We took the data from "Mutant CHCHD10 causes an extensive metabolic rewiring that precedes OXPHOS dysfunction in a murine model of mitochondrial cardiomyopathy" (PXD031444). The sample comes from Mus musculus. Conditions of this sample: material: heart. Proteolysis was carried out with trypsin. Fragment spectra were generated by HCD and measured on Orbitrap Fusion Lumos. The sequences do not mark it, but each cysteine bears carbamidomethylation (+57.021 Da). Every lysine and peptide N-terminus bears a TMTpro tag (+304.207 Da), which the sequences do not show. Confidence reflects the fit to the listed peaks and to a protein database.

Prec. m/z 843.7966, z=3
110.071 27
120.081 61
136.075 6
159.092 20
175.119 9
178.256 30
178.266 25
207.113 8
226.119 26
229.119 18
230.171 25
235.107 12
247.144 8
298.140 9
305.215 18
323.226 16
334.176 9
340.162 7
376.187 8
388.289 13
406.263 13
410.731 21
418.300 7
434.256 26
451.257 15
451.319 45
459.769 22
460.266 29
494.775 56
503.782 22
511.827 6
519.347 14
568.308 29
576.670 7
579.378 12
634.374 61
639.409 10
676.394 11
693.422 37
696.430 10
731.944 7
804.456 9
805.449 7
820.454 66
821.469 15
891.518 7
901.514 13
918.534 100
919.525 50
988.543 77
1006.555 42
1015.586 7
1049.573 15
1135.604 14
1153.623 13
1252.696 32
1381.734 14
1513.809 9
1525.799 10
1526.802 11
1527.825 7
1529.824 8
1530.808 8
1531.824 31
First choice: TIDWVSFVEVMPQNQK [firm, 99%]
Mods: only the fixed ones
Molecular formula: C103[13C]14H183N23[15N]4O32S
Error: +3.4 ppm
Bond coverage: 14 of 15
Organism: Mus musculus
Order not shown by the fragments: P12-Q13
What each peak is: 120.081 = Imm-F | 159.092 = Imm-W | 207.113 = internal SF-CO | 226.119 = internal PQ | 229.119 = internal ID | 235.107 = internal SF | 247.144 = internal FV | 305.215 = tag ion | 334.176 = internal VSF | 340.162 = internal PQN | 376.187 = internal FVE | 406.263 = b(1) | 451.257 = y(5)-NH3++ | 451.319 = y(1) | 459.769 = y(5)++ | 519.347 = b(2) | 579.378 = y(2) | 634.374 = b(3) | 676.394 = y(3)-NH3 | 693.422 = y(3) | 804.456 = y(4)-NH3 | 820.454 = b(4) | 901.514 = b(5)-H2O | 918.534 = y(5) | 919.525 = b(5) | 988.543 = b(6)-H2O | 1006.555 = b(6) | 1049.573 = y(6) | 1135.604 = b(7)-H2O | 1153.623 = b(7) | 1252.696 = b(8) | 1381.734 = b(9)